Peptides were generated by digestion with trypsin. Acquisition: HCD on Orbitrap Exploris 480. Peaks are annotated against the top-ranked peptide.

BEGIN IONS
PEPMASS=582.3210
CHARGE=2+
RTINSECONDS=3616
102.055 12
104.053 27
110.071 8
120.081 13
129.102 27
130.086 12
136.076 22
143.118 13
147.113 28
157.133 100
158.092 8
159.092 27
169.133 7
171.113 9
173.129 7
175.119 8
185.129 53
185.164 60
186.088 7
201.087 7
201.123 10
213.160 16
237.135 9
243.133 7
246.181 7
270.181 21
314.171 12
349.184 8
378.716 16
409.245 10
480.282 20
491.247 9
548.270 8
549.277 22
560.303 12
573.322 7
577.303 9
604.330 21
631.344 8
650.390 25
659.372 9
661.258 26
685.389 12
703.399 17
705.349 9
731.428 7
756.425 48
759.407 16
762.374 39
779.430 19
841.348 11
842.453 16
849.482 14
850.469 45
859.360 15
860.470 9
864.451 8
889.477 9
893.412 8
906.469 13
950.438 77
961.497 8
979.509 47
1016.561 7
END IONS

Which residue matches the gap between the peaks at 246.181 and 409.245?
Gap 163.064: tyrosine (Y), residue mass 163.063.

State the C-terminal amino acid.
Lysine [K].

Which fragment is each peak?
147.11 (y1); 246.18 (y2); 409.25 (y3); 480.28 (y4); 650.39 (y6); 779.43 (y7); 850.47 (y8); 979.51 (y9); 185.13 (b2); 314.17 (b3); 129.10 (y1-H2O); 130.09 (y1-NH3); 961.50 (y9-H2O); 157.13 (a2); 102.06 (imm E); 136.08 (imm Y)

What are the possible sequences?
ALEAEGIAYVK
Est. probability: 99%
Not ruled out: none
Likely also present: MREEDPTWVIEQSK (3+, m/z 583.28): 491.25 (y4); 604.33 (y5); 661.26 (b5); 703.40 (y6); 859.36 (b7); 889.48 (y7)